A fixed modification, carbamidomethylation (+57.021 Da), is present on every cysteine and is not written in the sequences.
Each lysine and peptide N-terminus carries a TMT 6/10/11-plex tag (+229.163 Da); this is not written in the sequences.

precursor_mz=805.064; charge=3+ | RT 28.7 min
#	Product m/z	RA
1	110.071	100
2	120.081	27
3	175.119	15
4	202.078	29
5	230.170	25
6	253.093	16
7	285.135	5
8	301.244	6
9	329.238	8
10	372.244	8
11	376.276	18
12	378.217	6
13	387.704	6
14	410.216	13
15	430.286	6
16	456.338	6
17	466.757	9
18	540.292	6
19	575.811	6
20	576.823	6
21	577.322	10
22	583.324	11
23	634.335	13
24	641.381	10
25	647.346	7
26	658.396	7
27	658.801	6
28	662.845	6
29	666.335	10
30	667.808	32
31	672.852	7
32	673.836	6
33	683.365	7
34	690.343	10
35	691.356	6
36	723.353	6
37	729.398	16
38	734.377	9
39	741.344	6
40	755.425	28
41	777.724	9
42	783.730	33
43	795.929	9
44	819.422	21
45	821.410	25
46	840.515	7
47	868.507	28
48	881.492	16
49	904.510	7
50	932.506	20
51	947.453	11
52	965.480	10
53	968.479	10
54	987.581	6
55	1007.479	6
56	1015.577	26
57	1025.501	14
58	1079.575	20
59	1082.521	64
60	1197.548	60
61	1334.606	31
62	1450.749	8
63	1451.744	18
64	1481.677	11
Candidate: VTM[Oxidation]QNLFHDGGFSSSGVTQR
Certainty: 99%
Modified residues: oxidation on M3
Formula: C100[13C]4H162N29[15N]O34S
Cleavages seen: 14 of 19
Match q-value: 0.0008
Peaks accounted for: Imm-H = 110.071; Imm-F = 120.081; y1 = 175.119; tag ion = 230.170; int. HD = 253.093; int. FH = 285.135; a1 = 301.244; b1 = 329.238; b2 = 430.286; b3 = 577.322; b4-CH4SO = 641.381; y6 = 647.346; y13-H2O++ = 658.801; b9++ = 666.335; y13++ = 667.808; b11++ = 723.353; y7 = 734.377; y14++ = 741.344; b5-CH4SO = 755.425; p-CH4SO+++ = 783.730; b5 = 819.422; y8 = 821.410; b6-CH4SO = 868.507; a6 = 904.510; b6 = 932.506; y9 = 968.479; b7-CH4SO = 1015.577; y10 = 1025.501; b7 = 1079.575; y11 = 1082.521; y12 = 1197.548; y13 = 1334.606; y14 = 1481.677

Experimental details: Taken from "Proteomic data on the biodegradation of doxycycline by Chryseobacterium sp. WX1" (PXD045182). Taxonomy: Chryseobacterium sp. P567. Recorded for this sample: strain: WX1; material: cells; time: 24 h; medium: doxycycline degradation medium. Proteins were digested with trypsin. MS instrument: Orbitrap Exploris 480 | fragmentation: HCD.